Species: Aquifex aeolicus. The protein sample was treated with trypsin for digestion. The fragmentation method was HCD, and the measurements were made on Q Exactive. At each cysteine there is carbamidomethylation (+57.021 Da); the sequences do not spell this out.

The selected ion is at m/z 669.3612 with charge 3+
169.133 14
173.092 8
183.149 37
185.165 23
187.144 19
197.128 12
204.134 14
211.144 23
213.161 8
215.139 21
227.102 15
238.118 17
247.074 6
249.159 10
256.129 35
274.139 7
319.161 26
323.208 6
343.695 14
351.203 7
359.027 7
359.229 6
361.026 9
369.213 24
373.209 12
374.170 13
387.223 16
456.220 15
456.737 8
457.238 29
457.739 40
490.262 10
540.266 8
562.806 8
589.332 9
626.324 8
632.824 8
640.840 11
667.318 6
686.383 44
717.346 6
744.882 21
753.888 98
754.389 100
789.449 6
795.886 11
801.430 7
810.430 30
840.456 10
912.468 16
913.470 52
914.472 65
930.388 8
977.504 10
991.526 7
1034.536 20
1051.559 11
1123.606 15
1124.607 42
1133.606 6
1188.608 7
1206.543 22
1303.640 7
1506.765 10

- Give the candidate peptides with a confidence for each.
  1) ATTIIPEFVGHTIAVHN(deam)GK (99%)

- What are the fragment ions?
  b_2: 173.092
y_2: 204.134
b_3-H2O: 256.129
b_3: 274.139
y_3: 319.161
a_4: 359.229
b_4-H2O: 369.213
int PEF: 374.170
b_4: 387.223
y_4: 456.220
y_6: 626.324
y_12²⁺: 640.840
int PEFVGH: 667.318
y_14-H2O²⁺: 744.882
y_14²⁺: 753.888
y_14²⁺ M+1: 754.389
y_15-H2O²⁺: 801.430
y_15²⁺: 810.430
y_8: 840.456
y_10: 1034.536
y_11: 1133.606
y_14: 1506.765

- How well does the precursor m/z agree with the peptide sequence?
  -0.7 ppm, based on a calculated m/z of 669.3617.

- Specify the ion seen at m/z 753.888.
  At m/z 753.888 the ion is y_14²⁺, which denotes the last 14 residues (PEFVGHTIAVHNGK), charge 2+.

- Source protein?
  Small ribosomal subunit protein uS19 (rpsS, O66435), residues 129 to 147.

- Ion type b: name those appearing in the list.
  b2, b3 and b4.